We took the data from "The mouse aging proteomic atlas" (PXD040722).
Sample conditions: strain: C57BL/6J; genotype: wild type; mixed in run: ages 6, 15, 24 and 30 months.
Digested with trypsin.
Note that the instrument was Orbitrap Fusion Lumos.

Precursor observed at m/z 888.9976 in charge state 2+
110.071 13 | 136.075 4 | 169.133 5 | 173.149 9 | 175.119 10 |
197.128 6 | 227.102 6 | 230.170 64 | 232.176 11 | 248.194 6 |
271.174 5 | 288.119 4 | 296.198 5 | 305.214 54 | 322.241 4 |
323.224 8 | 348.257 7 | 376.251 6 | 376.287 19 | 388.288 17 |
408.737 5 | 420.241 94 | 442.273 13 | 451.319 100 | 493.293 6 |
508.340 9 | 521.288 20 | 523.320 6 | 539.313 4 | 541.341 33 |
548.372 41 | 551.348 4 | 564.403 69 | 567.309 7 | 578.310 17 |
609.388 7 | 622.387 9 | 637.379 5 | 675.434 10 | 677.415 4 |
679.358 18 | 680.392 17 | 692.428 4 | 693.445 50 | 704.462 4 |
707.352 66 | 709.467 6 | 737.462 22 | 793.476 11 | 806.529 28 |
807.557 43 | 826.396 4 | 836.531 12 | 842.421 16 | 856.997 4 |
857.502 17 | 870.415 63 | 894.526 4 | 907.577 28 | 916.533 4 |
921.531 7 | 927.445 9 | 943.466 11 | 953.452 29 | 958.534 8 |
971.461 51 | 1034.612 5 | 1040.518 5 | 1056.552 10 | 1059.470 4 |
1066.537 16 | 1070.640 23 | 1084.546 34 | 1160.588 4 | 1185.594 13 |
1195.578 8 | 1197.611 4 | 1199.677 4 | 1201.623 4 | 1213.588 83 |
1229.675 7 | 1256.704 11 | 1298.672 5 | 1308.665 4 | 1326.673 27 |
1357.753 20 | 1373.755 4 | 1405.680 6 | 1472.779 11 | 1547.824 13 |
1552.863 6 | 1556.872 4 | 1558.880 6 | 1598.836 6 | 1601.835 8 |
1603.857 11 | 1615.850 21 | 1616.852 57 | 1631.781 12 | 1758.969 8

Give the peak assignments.
451.319: y1, 564.403: y2, 693.445: y3, 806.529: y4, 907.577: y5, 1070.640: y6, 1199.677: y7, 1256.704: y8, 1357.753: y9, 420.241: b1, 521.288: b2, 578.310: b3, 707.352: b4, 870.415: b5, 971.461: b6, 1084.546: b7, 1213.588: b8, 1326.673: b9, 675.434: y3-H2O, 953.452: b6-H2O, 1066.537: b7-H2O, 1195.578: b8-H2O, 1308.665: b9-H2O, 493.293: a2, 679.358: a4, 842.421: a5, 943.466: a6, 1056.552: a7, 1185.594: a8, 1298.672: a9, 288.119: int TGE, 136.075: Imm-Y, 305.214: whole tag

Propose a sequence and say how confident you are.
(+304.21)-DTGEYTLELK(+304.21) - 99%

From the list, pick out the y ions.
y1, y2, y3, y4, y5, y6, y7, y8 and y9.

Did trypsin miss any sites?
Missed cleavages: none.

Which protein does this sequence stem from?
Titin (Ttn, A2ASS6), residues 31594 to 31603.

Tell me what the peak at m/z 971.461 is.
The signal at m/z 971.461 corresponds to b6, namely the first 6 residues (DTGEYT), charge 1+.